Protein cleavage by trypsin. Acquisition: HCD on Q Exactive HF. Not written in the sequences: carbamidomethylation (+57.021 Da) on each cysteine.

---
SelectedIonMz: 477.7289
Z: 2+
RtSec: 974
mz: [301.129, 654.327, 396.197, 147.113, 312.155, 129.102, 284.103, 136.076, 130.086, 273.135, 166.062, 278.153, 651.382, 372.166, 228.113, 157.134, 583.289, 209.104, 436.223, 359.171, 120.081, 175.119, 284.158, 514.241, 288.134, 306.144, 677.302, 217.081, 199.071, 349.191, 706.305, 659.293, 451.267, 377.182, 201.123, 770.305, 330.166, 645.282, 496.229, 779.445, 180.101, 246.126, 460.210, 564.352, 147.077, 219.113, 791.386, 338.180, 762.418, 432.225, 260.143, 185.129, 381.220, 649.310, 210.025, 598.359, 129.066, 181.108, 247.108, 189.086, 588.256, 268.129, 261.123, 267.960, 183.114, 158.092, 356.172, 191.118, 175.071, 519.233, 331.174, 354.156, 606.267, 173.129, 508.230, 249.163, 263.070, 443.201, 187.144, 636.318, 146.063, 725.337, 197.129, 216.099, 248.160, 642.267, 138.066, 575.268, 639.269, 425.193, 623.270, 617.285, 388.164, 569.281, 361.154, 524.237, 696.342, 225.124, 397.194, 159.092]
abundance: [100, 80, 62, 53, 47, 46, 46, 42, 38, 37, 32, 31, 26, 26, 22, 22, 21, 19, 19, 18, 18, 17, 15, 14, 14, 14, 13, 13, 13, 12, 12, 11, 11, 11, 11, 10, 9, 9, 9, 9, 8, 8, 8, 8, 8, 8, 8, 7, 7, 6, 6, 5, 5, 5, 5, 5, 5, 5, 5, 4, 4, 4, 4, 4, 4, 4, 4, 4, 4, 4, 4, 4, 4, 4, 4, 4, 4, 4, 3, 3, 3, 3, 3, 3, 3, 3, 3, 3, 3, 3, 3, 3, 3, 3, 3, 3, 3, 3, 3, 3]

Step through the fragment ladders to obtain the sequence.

For the precursor at m/z 477.7289 in charge state 2+, the neutral mass is 953.443 Da.

y series read C-terminus first; origin at water plus a proton (19.018):
y1 147.113: +128.095 = K
y2 278.153: +131.040 = M
y3 349.191: +71.038 = A
y4 436.223: +87.032 = S
y5 583.289: +147.066 = F
y6 654.327: +71.038 = A
y7 791.386: +137.059 = H
From the final y ion to the full peptide (MH+): 163.06 = Y

In the b series, reading runs from the N-terminus and begins at a proton (1.007):
b2 301.129: +300.122 = tentatively H + Y, or N + W, order unknown
b3 372.166: +71.037 = A
b4 519.233: +147.067 = F
b5 606.267: +87.034 = S
b6 677.302: +71.035 = A
Mass difference, last b ion to MH+ minus H2O: 259.14 = tentatively K + M, order unknown

The matched peptide reads YHAFSAMK and has a calculated mass of 953.443 Da.

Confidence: 0.99
Assigned peaks: 301.129 (b2); 654.327 (y6); 396.197 (y7(2+)); 147.113 (y1); 129.102 (y1-18); 136.076 (immonium Y); 130.086 (y1-17); 273.135 (a2); 278.153 (y2); 372.166 (b3); 583.289 (y5); 209.104 (internal HA); 436.223 (y4); 120.081 (immonium F); 288.134 (internal AFS-18); 306.144 (internal AFS); 677.302 (b6); 349.191 (y3); 659.293 (b6-18); 377.182 (internal AFSA); 219.113 (internal AF); 791.386 (y7); 260.143 (y2-18); 649.310 (a6); 181.108 (internal HA-28); 588.256 (b5-18); 261.123 (y2-17); 356.172 (internal HAF); 191.118 (internal AF-28); 519.233 (b4); 354.156 (b3-18); 606.267 (b5); 443.201 (internal HAFS); 636.318 (y6-18)